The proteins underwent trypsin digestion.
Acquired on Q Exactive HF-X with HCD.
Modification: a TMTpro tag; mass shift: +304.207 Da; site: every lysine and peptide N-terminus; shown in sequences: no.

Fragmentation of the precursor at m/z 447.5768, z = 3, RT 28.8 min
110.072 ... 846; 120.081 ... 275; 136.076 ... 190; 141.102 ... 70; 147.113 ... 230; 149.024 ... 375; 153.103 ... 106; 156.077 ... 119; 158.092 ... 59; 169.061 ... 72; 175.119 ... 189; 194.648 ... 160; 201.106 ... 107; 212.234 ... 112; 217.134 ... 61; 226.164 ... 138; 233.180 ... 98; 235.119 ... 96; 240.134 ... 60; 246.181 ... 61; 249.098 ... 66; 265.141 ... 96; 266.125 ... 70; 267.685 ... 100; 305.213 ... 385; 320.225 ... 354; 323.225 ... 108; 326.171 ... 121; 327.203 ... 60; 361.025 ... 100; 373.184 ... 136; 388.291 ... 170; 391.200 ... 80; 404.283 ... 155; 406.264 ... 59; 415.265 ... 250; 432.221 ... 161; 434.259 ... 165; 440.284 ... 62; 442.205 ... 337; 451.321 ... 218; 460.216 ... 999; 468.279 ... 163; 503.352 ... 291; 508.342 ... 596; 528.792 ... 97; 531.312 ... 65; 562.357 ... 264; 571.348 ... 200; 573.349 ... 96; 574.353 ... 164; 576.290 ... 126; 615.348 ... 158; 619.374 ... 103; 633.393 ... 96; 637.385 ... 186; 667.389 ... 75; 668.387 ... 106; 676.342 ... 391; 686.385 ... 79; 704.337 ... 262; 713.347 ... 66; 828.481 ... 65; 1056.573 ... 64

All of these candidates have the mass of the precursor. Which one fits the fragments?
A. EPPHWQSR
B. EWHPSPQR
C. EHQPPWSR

A, EPPHWQSR. Ion types: b and y; matched: 5 for A, 2 for B and 2 for C.

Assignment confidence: 98%
Ions assigned:
m/z 110.07: Imm-H
m/z 158.09: y1-NH3
m/z 175.12: y1
m/z 305.21: whole tag
m/z 373.18: y3-NH3
m/z 406.26: a1
m/z 434.26: b1
m/z 531.31: b2
m/z 576.29: y4
m/z 713.35: y5